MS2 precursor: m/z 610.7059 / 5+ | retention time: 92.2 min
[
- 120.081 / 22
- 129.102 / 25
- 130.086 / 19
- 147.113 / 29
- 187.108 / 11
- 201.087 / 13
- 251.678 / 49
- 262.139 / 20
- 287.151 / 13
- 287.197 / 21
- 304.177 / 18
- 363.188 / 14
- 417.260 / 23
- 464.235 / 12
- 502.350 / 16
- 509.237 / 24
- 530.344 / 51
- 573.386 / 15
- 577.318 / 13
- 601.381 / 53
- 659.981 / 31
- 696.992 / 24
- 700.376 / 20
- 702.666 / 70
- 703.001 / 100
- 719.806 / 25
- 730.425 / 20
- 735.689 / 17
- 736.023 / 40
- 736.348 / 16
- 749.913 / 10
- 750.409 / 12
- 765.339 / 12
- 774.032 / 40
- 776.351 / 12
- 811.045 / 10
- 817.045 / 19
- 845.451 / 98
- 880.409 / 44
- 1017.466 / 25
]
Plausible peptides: {"FRLIAEDVQGRNVLC[Carbamidomethyl]NFHGMDLTTDK": 0.99}
Theoretical neutral mass: 3048.4910 Da
Precursor error: +0.7 ppm
Bonds covered: 18 of 25
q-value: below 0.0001
Taxon: Trichoplusia ni
Observed mass: 3048.493 Da
Fragment assignments: 120.081 (immonium F) | 129.102 (y1-H2O) | 130.086 (y1-NH3) | 147.113 (y1) | 201.087 (internal AE) | 262.139 (y2) | 287.151 (b2-NH3) | 304.177 (b2) | 363.188 (y3) | 417.260 (b3) | 464.235 (y4) | 502.350 (a4) | 509.237 (y9++) | 530.344 (b4) | 573.386 (a5) | 577.318 (y5) | 601.381 (b5) | 659.981 (y17+++) | 700.376 (b12++) | 702.666 (y18+++) | 703.001 (y18+++ M+1) | 719.806 (y12++) | 730.425 (b6) | 735.689 (y19+++) | 736.023 (y19+++ M+1) | 749.913 (b13++) | 750.409 (b13++ M+1) | 774.032 (y20+++) | 776.351 (y13++) | 817.045 (y21+++) | 845.451 (b7) | 880.409 (y8) | 1017.466 (y9)

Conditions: The biological material was derived from Trichoplusia ni. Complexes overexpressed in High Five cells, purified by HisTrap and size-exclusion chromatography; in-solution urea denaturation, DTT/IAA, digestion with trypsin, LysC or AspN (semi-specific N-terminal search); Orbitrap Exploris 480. Conditions of this sample: strain: High Five cells; material: purified recombinant human UBR4/KCMF1/CALM1 complex with copurified insect proteins; extract: HisTrap affinity and size-exclusion purification. Digest: trypsin. Instrument: Orbitrap Exploris 480; fragmentation: HCD.